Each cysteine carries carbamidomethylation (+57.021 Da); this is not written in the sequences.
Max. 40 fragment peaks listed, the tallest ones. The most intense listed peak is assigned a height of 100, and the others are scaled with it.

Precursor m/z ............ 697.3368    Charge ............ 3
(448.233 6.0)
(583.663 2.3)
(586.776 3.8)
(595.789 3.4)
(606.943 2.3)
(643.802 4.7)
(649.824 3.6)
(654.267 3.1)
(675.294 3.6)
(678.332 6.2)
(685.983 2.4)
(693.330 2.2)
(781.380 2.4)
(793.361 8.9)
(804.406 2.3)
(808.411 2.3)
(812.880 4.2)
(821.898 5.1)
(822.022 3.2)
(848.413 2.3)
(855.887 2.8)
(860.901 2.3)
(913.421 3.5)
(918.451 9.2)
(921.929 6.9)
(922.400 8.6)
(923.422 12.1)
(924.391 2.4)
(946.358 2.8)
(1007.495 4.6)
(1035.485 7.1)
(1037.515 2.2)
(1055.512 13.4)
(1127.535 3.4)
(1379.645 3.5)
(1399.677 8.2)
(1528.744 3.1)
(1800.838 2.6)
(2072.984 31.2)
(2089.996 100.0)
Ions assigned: 448.233 [y4], 804.406 [y7 +LQD], 918.451 [y8 +N], 1055.512 [y9 +H], 678.332 [b5], 793.361 [b6 +N(deam)], 922.400 [b7 +E], 1035.485 [b8 +I], 586.776 [b9++ +H], 643.802 [b10++ +N], 1399.677 [b11 +L], 821.898 [b13++ +QD], 921.929 [b15++ +AE], 1037.515 [y9-H2O], 812.880 [b13-H2O++], 848.413 [b14-H2O++], 913.421 [b15-NH3++], 1007.495 [a8], 2089.996 [prec]
Candidate peptides: {"RTWYAN(deam)EIHNLQDAETK": "confident"}
Mods: deamidation on N6 | Formula: C91H136N26O31 | Calculated mass: 2088.9865 Da | Error: +1.0 ppm | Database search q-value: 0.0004 | Measured neutral mass: 2088.989 Da

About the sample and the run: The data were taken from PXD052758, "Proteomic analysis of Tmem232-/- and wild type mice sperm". Taxon: Mus musculus. Recorded for this sample: material: sperm from caudal epididymis; time: 8 weeks old; multiplexed genotypes: Tmem232 knockout and wild type. Peptides were generated by digestion with trypsin. Instrument = timsTOF Pro. Note that fragments of known charge are reported as if singly charged.